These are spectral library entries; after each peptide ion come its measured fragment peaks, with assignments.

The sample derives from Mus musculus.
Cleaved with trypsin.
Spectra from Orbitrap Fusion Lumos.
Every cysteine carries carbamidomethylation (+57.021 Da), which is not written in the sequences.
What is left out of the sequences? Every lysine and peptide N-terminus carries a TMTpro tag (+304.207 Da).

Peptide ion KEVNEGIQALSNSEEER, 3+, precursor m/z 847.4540
175.118 (71%) y1 | 181.587 (72%) | 230.170 (73%) |
245.277 (19%) | 247.842 (17%) | 255.451 (20%) |
280.940 (19%) | 304.161 (65%) y2 | 305.214 (62%) cleaved tag |
349.146 (18%) | 376.286 (32%) | 388.286 (21%) |
404.282 (55%) | 432.161 (22%) | 433.782 (44%) b2^2 |
451.318 (35%) | 475.319 (35%) | 540.338 (21%) b4^2 |
576.367 (36%) | 604.861 (18%) b5^2 | 633.369 (27%) b6^2 |
635.403 (29%) | 675.435 (27%) | 685.398 (100%) |
735.408 (18%) | 762.467 (32%) | 829.444 (21%) |
850.352 (37%) y7 | 963.439 (21%) y8 | 972.422 (19%) |
1034.476 (58%) y9 | 1121.318 (21%) | 1123.246 (18%) |
1146.516 (19%) | 1163.536 (33%) | 1191.110 (23%) |
1193.117 (62%) | 1332.633 (50%) y12 | 1539.737 (21%) |
1539.894 (21%)
Certainty: confident

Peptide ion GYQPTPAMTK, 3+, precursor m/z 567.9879
110.071 (4%) | 136.075 (14%) Imm-Y | 141.102 (14%) int PA-CO |
153.102 (4%) | 169.097 (19%) int PA | 171.112 (14%) int PT-CO |
175.119 (3%) | 181.097 (7%) int PT-H2O | 199.107 (7%) int PT |
209.092 (5%) | 230.170 (11%) | 264.134 (3%) |
300.137 (3%) int PAM | 305.214 (9%) cleaved tag | 323.225 (3%) |
362.235 (29%) b1 | 388.288 (5%) | 451.319 (38%) y1 |
497.304 (17%) a2 | 524.296 (3%) | 525.299 (62%) b2 |
542.325 (35%) | 548.372 (4%) | 552.367 (40%) y2 |
625.362 (23%) a3 | 652.355 (3%) | 653.357 (100%) b3 |
665.397 (5%) y3-H2O | 683.407 (30%) y3 | 754.444 (19%) y4 |
788.425 (3%) | 807.430 (4%) | 823.462 (5%) |
833.445 (3%) b5-H2O | 833.488 (5%) y5-H2O | 851.497 (34%) y5 |
979.541 (3%) | 1016.578 (4%) | 1144.639 (4%) |
1273.679 (3%)
Certainty: confident

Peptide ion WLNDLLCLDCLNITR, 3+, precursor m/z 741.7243
120.080 (11%) | 175.118 (12%) y1 | 230.170 (7%) |
246.127 (11%) int LC-CO | 274.121 (6%) int LC | 276.166 (8%) y2 |
299.060 (16%) | 305.214 (8%) cleaved tag | 355.161 (6%) |
359.027 (11%) | 389.148 (9%) int CLD | 404.282 (9%) |
451.319 (18%) | 463.298 (6%) a1 | 475.319 (21%) |
491.293 (27%) b1 | 503.293 (11%) y4 | 548.372 (59%) |
604.377 (21%) b2 | 606.359 (15%) | 616.377 (7%) y5 |
661.383 (6%) | 718.420 (7%) b3 | 734.419 (7%) |
752.425 (10%) | 776.407 (30%) y6 | 831.488 (6%) |
833.446 (100%) b4 | 849.445 (16%) | 891.434 (37%) y7 |
920.482 (10%) | 946.529 (36%) b5 | 1003.519 (8%) |
1004.518 (28%) y8 | 1021.529 (11%) | 1059.614 (14%) b6 |
1074.556 (12%) | 1164.548 (38%) y9 | 1277.632 (12%) y10 |
1351.665 (10%)
Certainty: confident